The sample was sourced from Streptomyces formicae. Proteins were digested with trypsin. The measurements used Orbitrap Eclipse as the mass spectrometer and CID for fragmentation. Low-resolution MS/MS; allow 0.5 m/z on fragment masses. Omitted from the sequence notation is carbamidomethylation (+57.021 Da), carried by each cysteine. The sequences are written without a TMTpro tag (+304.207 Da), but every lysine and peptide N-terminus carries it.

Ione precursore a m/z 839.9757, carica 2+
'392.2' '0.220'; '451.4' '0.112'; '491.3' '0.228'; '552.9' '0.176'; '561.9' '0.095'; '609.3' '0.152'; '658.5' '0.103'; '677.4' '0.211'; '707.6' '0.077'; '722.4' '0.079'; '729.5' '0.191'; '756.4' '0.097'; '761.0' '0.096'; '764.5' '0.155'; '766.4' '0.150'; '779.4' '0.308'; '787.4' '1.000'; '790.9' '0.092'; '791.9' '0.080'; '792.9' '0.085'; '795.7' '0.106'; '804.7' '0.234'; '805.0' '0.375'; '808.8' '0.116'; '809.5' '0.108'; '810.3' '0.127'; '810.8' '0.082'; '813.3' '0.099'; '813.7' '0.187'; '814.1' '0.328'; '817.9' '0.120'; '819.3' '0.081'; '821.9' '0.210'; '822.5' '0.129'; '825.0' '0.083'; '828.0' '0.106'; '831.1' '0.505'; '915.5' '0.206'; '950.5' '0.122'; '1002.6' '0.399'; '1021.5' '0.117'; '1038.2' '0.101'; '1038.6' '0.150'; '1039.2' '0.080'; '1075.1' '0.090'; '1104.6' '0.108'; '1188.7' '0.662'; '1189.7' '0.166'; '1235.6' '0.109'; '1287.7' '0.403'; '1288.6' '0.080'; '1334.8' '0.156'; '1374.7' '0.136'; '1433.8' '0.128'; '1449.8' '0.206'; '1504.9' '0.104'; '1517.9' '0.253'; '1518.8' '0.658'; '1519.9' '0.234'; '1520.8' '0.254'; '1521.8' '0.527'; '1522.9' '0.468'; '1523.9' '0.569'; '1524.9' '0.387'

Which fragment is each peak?
392.2 b1; 491.3 b2; 658.5 y6; 677.4 b3; 729.5 y7; 764.5 b4; 831.1 parent-18(2+); 915.5 y9; 950.5 b6; 1002.6 y10; 1021.5 b7; 1104.6 b8-18; 1188.7 y11; 1189.7 y11 M+1; 1235.6 b9; 1287.7 y12; 1288.6 y12 M+1; 1334.8 b10; 1433.8 b11; 1504.9 b12

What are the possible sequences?
SVWSGEATLVVAR
ID confidence: near certain
Alternatives: none found